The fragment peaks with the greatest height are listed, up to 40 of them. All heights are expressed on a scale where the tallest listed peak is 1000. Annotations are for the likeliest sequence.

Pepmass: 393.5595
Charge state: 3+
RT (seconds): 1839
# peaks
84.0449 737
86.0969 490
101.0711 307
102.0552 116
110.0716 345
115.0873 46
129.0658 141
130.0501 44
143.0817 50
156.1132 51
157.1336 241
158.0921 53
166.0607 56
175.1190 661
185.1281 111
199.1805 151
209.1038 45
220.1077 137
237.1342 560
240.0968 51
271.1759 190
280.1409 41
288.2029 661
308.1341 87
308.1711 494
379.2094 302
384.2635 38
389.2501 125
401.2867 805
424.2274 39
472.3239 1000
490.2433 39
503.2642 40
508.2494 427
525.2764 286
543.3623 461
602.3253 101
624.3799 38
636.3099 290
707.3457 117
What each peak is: 175.1190 [y1 +R] | 288.2029 [y2 +I] | 401.2867 [y3 +L] | 472.3239 [y4 +A] | 543.3623 [y5 +A] | 237.1342 [b2 +VH] | 308.1711 [b3 +A] | 379.2094 [b4 +A] | 508.2494 [b5 +E] | 636.3099 [b6 +Q] | 707.3457 [b7 +A] | 158.0921 [y1-NH3] | 271.1759 [y2-NH3] | 384.2635 [y3-NH3] | 490.2433 [b5-H2O] | 115.0873 [internal-AA-CO] | 143.0817 [internal-AA] | 157.1336 [internal-AL-CO] | 185.1281 [internal-AL] | 209.1038 [internal-HA] | 280.1409 [internal-HAA] | 84.0449 [E-H2O immonium] | 86.0969 [L/I immonium] | 101.0711 [Q immonium] | 102.0552 [E immonium] | 110.0716 [H immonium]
Proposed peptides: {"VHAAEQAALIR": "99%"}
Calculated mass: 1177.6568 Da | Matched intensity: 87% | Bond coverage: 9 of 10 | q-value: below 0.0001 | Measured neutral mass: 1177.657 Da

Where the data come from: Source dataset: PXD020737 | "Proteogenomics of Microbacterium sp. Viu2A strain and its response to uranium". The sample was prepared from Microbacterium sp. Sample details: strain: Viu2A. Digestion enzyme: trypsin. Analysis was carried out on Q Exactive HF.